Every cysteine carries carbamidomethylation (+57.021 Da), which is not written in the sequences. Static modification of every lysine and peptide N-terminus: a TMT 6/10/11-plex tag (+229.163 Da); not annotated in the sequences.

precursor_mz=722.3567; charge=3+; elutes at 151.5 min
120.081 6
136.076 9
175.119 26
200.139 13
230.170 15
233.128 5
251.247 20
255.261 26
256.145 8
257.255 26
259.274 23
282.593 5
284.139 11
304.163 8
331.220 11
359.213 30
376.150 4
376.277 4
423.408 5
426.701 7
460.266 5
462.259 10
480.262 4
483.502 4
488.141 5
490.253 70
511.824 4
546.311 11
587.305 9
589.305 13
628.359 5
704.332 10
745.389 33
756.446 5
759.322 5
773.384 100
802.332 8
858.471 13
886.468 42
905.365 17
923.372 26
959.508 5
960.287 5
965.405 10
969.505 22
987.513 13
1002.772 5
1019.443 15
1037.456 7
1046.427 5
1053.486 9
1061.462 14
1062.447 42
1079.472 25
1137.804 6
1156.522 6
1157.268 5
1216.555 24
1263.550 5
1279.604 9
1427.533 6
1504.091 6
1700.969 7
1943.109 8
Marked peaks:
- 136.076: imm. Y
- 175.119: y1
- 230.170: cleaved tag
- 256.145: internal-PW-28
- 284.139: internal-PW
- 331.220: y2
- 359.213: b1
- 376.150: internal-PYD
- 460.266: y3
- 462.259: a2
- 490.253: b2
- 587.305: b3
- 589.305: y4
- 704.332: y5
- 745.389: a4
- 773.384: b4
- 802.332: y6-17
- 858.471: a5
- 886.468: b5
- 965.405: y7-17
- 969.505: b6-18
- 987.513: b6
- 1061.462: y8-18
- 1062.447: y8-17
- 1079.472: y8
What it could be: {"EMPWLTVPYDDEERR": "very high, 99%"}
PTMs: only the fixed ones
Chemical formula: C93[13C]4H146N23[15N]O30S
Monoisotopic mass: 2164.0462 Da
Mass error: +1.0 ppm
Bonds covered: 12 of 14
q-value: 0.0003
Protein match: protein-disulfide reductase (MGAL_10B069306, A0A8B6C4N8)
Residues: 84-98
Species: Mytilus galloprovincialis
Precursor neutral mass: 2164.048 Da

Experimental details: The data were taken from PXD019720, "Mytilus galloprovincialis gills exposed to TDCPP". The sample material stems from Mytilus galloprovincialis. Gill proteins extracted in urea/thiourea/CHAPS, pooled (4 gills), acetone-precipitated, reduced, alkylated, trypsin-digested, TMT6plex-labelled, high-pH reversed-phase fractionated (8 fractions); nanoLC-MS/MS on an LTQ Orbitrap Elite. Sample details: run type: fraction series; material: gills; mixed conditions: control, solvent control (acetone) and TDCPP 10 µg/L at 7 and 28 days; extract: high pH reversed-phase peptide fraction; fraction: fraction 4. Digestion protease: trypsin. Instrument = LTQ Orbitrap Elite.